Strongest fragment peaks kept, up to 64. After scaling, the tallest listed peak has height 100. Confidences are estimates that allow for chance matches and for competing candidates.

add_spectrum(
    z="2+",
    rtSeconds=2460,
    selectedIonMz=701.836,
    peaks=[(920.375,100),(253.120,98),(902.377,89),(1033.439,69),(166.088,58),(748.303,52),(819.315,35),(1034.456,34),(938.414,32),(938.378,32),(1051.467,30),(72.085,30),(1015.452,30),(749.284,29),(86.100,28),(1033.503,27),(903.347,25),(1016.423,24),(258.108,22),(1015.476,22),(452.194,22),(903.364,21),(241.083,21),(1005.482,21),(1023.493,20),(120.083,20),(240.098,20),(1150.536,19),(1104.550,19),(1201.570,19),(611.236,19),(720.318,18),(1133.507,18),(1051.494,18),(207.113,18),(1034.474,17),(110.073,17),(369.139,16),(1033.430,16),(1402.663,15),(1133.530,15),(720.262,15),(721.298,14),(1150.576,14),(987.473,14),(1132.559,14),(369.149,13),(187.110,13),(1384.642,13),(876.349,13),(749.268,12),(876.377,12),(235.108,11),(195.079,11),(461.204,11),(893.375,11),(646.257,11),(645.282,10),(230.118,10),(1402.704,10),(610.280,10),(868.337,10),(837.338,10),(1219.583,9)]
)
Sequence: QEQENHATLVSF (near certain)
Chemical formula: C60H91N17O22; Theoretical neutral mass: 1401.6525 Da; Bond coverage: 6 of 11; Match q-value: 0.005; Species: Homo sapiens; Measured neutral mass: 1401.657 Da; Order not shown by the fragments: Q1-E2, Q3-A7
Marked peaks: 920.38 b8-H2O; 253.12 y2; 166.09 y1; 748.30 b6-H2O; 1034.46 b9-NH3; 938.41 b8; 1051.47 b9; 749.28 b6-NH3; 258.11 b2; 241.08 b2-NH3; 120.08 imm(F); 240.10 b2-H2O; 1150.54 b10; 611.24 b5-H2O; 110.07 imm(H); 369.14 b3-NH3; 1402.66 prec; 1133.53 b10-NH3; 1132.56 b10-H2O; 235.11 y2-H2O; 230.12 a2; 610.28 b11-H2O²⁺; 837.34 b7; 1219.58 b11-H2O

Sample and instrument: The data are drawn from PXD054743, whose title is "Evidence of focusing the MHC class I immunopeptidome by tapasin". Organism: Homo sapiens. The sample: strain: LCL 721.220; material: B-lymphoblast cell line; genotype: HLA-B*44:02 with tapasin; extract: MHC class I immunoaffinity purified peptides, acid eluted; fraction: 8. No protease step here; the peptides were measured undigested. Which instrument? TripleTOF 5600.